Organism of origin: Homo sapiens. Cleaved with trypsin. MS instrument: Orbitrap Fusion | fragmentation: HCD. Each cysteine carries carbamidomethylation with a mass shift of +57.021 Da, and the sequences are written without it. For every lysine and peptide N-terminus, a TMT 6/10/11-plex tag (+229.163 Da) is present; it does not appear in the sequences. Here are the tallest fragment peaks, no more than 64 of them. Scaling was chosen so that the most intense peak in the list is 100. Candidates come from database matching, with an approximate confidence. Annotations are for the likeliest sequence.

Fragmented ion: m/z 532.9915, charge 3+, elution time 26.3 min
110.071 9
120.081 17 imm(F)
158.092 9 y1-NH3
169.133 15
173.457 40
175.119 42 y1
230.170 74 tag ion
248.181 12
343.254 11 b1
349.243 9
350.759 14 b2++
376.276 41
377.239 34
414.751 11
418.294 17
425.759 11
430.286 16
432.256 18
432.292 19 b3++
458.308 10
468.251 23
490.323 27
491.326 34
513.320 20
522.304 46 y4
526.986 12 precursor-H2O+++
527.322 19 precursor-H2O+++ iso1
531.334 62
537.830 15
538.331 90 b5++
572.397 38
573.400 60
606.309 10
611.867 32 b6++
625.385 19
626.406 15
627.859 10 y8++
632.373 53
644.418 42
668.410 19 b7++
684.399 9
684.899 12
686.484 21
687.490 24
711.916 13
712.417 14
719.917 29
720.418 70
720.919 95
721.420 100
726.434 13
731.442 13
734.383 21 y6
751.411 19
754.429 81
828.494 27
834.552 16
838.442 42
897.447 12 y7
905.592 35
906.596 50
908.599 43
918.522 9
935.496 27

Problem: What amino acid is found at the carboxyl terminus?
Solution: R (arginine).

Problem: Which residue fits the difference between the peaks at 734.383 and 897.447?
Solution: The gap comes to 163.064. The residue that fits is tyrosine (Y), residue mass 163.063.

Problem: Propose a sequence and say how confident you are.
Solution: LKYPDFLSR
Assignment confidence: 99%

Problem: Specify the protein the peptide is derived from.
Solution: EF-hand calcium-binding domain-containing protein 6 (EFCAB6, Q5THR3), residues 1232 to 1240.